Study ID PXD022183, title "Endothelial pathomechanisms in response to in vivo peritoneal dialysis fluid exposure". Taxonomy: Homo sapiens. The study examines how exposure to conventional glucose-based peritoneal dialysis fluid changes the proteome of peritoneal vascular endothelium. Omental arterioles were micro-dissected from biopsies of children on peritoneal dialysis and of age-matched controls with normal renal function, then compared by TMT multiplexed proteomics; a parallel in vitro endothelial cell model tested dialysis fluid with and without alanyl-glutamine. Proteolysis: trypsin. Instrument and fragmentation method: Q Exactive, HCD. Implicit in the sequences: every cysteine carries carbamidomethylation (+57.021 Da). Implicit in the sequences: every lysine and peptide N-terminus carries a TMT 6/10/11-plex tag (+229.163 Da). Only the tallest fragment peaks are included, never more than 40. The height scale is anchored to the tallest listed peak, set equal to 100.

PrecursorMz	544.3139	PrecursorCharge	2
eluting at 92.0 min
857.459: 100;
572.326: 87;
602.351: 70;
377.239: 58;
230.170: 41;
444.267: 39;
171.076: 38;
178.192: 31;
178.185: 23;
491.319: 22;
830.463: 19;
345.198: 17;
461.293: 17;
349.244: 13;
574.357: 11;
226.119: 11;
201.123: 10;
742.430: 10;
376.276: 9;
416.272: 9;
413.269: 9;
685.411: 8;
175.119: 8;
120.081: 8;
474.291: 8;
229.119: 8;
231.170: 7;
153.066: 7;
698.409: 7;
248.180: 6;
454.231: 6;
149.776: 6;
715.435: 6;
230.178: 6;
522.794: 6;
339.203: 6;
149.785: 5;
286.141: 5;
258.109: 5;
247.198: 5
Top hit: DVQIGDIV [confident]
Mods: only the fixed ones
Precursor mass error: +0.8 ppm
Bond coverage: 6 of 7
From protein: Small ribosomal subunit protein uS17 (RPS11, P62280)
Residues: 119-126
Taxon: Homo sapiens
Measured neutral mass: 1086.613 Da
Cleavage: one end was not made by the enzyme
Stretches of unproven order: I7-V8
Annotated peaks:
857.459 b6
572.326 b3
230.170 intact tag
444.267 b2
345.198 b1
742.430 b5
416.272 a2
685.411 b4
231.170 y2
286.141 internal-IGD